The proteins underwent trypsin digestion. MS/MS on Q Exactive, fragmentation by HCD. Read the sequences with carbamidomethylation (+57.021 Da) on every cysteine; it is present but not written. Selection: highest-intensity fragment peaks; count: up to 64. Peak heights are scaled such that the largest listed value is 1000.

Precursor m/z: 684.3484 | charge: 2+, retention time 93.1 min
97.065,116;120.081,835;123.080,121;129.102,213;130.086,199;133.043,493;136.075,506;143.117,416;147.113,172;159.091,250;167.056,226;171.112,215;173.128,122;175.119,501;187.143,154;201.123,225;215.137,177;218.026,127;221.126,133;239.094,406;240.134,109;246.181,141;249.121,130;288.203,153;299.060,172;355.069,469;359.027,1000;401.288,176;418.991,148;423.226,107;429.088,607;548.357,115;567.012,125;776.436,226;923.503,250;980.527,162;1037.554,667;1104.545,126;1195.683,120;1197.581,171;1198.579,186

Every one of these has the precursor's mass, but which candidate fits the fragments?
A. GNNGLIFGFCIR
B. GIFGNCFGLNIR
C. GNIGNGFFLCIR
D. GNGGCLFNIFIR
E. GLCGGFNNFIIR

Which one? E, GLCGGFNNFIIR. b and y ions matched to peaks: 2 for A, 4 for B, 2 for C, 3 for D and 10 for E.

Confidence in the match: 99%
Identified fragments: [(120.081, "imm F"), (133.043, "imm C(cam)"), (143.117, "a2"), (171.112, "b2"), (175.119, "y1"), (288.203, "y2"), (401.288, "y3"), (548.357, "y4"), (776.436, "y6"), (923.503, "y7"), (980.527, "y8"), (1037.554, "y9"), (1197.581, "y10"), (1198.579, "y10 M+1")]